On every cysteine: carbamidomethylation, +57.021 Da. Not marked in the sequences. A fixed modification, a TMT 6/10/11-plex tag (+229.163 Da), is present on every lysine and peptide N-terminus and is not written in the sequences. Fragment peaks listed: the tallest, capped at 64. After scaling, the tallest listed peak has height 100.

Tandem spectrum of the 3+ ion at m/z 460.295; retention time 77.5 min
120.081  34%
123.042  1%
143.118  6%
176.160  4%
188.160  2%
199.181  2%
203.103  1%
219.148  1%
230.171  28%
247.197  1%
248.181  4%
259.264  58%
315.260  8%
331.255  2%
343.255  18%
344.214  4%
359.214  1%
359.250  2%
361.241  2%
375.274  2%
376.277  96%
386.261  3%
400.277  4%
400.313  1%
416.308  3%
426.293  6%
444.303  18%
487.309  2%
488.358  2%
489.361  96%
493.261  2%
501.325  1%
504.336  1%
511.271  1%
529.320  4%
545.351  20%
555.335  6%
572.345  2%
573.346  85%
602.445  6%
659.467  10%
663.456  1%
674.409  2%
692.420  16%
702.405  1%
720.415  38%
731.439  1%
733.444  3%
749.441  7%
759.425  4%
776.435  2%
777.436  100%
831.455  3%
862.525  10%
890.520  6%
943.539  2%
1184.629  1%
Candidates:
1) LTEFGIIK - 99%
Modified residues: only the fixed ones
Chemical formula: C60[13C]8H113N11[15N]2O16
Monoisotopic mass: 1377.8637 Da
Intensity explained: 82%
Backbone bonds with an ion: 7 of 7
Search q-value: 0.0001
Protein: Acetate kinase (ackA, P37877)
Residues: 71-78
Precursor neutral mass: 1377.863 Da
Order not shown by the fragments: none
Peaks accounted for: 120.08 [F immonium] | 230.17 [intact tag] | 315.26 [a1] | 343.26 [b1] | 359.25 [y1-NH3] | 376.28 [y1] | 416.31 [a2] | 426.29 [b2-H2O] | 444.30 [b2] | 489.36 [y2] | 545.35 [a3] | 555.34 [b3-H2O] | 573.35 [b3] | 602.45 [y3] | 659.47 [y4] | 692.42 [a4] | 702.41 [b4-H2O] | 720.42 [b4] | 749.44 [a5] | 759.43 [b5-H2O] | 777.44 [b5] | 862.53 [a6] | 890.52 [b6]

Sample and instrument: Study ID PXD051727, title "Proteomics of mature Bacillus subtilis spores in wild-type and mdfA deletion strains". The sample is from Bacillus subtilis PY79. Sample conditions: strain: PY79; material: mature spores; extract: high pH reversed-phase peptide fraction; fraction: 6. The proteins were cleaved with trypsin. Measured on Orbitrap Fusion.